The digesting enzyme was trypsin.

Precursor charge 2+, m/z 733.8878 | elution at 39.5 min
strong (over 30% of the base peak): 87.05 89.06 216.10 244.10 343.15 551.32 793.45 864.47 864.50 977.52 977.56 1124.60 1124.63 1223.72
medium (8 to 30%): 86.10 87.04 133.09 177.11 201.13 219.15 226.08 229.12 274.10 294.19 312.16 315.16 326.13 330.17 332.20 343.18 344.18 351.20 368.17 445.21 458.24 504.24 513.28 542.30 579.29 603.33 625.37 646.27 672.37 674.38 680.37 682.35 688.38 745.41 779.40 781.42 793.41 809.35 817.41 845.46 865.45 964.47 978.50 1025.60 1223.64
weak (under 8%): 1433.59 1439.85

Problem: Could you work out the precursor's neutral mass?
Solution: The expression (m/z − 1.00728) × 2 evaluates to 1465.761 Da.

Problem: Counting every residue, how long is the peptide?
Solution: Number of residues: 13.

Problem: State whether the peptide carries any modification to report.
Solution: No, none to report.

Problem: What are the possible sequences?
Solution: NEVFLALESLGFK
Reliability: 0.99

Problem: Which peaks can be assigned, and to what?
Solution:
  87.05 a1
  201.13 internal-SL
  216.10 a2
  226.08 b2-H2O
  244.10 b2
  294.19 y2
  343.15 b3
  351.20 y3
  551.32 y5
  603.33 b5
  680.37 y6
  793.45 y7
  864.47 y8
  977.56 y9
  1124.63 y10
  1223.72 y11

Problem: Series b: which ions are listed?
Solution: b2, b3 and b5.

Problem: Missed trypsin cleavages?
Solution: No missed sites.

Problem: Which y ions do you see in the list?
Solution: y2, y3, y5, y6, y7, y8, y9, y10 and y11.